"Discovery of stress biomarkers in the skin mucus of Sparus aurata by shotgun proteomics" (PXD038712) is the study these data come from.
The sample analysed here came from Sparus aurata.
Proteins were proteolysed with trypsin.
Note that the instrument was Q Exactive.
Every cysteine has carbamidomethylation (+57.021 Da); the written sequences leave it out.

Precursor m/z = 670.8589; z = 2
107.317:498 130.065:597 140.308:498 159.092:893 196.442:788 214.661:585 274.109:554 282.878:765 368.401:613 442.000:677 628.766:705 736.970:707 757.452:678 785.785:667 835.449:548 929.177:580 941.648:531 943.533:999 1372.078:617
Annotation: 757.452 -> y6 | 943.533 -> y7 | 159.092 -> W immonium
Hits:
- NPWWQLDLLR	possible
Precursor neutral mass: 1339.703 Da